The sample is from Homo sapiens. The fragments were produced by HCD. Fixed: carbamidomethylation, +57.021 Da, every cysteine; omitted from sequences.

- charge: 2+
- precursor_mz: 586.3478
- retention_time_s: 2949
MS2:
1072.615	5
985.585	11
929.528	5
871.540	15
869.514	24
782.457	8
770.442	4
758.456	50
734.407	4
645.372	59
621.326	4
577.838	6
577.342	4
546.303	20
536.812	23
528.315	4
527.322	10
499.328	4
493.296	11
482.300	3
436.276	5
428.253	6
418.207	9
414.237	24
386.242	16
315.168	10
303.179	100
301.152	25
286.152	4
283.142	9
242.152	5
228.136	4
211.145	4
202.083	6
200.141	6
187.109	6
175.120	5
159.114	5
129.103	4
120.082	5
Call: VSNLIVKDQR [0.99]
Modified residues: none | Molecular formula: C50H90N16O16 | Calculated mass: 1170.6721 Da | Mass error: +7.7 ppm | Share of listed intensity explained: 91% | Cleavages seen: 9 of 9 | Neutral mass: 1170.681 Da
Ion assignments: 159.11 a2; 175.12 y1; 187.11 b2; 200.14 int NL-CO; 202.08 int SN; 228.14 int NL; 283.14 b3-H2O; 286.15 y2-NH3; 301.15 b3; 303.18 y2; 315.17 int SNL; 386.24 a4; 414.24 b4; 418.21 y3; 428.25 int SNLI; 436.28 y7++; 493.30 y8++; 499.33 a5; 527.32 b5; 536.81 y9++; 546.30 y4; 577.34 prec-H2O++; 577.84 prec-NH3++; 645.37 y5; 758.46 y6; 869.51 b8; 871.54 y7; 985.59 y8; 1072.62 y9